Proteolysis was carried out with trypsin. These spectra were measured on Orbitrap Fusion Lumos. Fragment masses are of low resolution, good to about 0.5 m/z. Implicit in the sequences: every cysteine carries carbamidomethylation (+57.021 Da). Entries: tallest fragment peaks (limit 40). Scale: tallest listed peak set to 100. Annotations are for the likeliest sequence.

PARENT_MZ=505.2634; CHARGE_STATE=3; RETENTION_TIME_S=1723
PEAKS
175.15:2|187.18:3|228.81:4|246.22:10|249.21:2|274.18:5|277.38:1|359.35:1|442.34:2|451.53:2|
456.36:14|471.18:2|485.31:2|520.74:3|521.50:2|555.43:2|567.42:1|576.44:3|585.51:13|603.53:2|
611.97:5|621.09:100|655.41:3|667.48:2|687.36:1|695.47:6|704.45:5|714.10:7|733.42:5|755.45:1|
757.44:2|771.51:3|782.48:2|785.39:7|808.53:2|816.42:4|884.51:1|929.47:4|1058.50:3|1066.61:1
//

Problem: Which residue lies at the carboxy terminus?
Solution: Arginine, written R.

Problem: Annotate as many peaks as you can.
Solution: 228.81 (y4++) | 246.22 (y2) | 274.18 (b2) | 456.36 (y4) | 576.44 (y10-H2O++) | 585.51 (y10++ or y5) | 611.97 (y11-H2O++) | 621.09 (y11++) | 714.10 (y12++) | 755.45 (y7) | 816.42 (b7) | 884.51 (y8) | 929.47 (b8) | 1058.50 (b9)

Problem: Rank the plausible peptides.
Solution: {"SWAEREGLEPIAR": "99%"}

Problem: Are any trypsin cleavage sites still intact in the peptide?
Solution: 1 left uncut: after R5.

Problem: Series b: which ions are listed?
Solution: b2, b7, b8 and b9.

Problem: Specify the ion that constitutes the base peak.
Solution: The ion at m/z 621.09 is y11++, corresponding to the last 11 residues (AEREGLEPIAR), charge 2+.